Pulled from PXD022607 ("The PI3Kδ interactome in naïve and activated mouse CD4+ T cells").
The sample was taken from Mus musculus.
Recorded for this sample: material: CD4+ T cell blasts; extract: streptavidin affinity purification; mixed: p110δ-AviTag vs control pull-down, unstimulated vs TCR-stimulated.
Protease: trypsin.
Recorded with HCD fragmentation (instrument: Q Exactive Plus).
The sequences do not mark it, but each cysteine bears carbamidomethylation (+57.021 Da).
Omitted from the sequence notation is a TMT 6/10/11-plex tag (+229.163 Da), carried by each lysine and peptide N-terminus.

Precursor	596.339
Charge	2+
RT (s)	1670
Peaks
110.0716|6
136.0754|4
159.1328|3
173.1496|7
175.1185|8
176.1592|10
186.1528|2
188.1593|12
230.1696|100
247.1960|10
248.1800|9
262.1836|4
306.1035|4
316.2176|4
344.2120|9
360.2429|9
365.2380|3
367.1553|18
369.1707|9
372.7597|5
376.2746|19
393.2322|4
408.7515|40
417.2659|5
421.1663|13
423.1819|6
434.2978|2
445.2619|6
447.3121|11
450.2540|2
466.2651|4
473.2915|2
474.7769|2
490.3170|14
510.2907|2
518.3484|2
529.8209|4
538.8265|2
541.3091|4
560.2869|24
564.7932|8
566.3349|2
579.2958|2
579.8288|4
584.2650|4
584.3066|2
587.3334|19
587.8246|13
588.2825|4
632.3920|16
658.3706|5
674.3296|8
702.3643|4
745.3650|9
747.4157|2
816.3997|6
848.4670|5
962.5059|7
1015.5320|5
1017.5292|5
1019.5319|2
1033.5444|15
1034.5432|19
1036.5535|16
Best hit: NTDNAAK
How sure: 0.99
Modified residues: only the fixed ones | Formula: C44[13C]8H88N12[15N]2O17 | Theoretical neutral mass: 1190.6661 Da | Matched intensity: 44% | Bonds covered: 6 of 6 | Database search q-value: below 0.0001 | Source protein: RNA transcription, translation and transport factor protein (RTRAF, Q9CQE8) | Protein positions: 109-115 | Organism: Mus musculus
Annotated peaks: 230.17 whole tag, 316.22 a1, 344.21 b1, 376.27 y1, 417.27 a2, 445.26 b2, 447.31 y2, 518.35 y3, 560.29 b3, 587.33 p-H2O^2+, 587.82 p-NH3^2+, 632.39 y4, 674.33 b4, 745.37 b5, 747.42 y5, 816.40 b6, 848.47 y6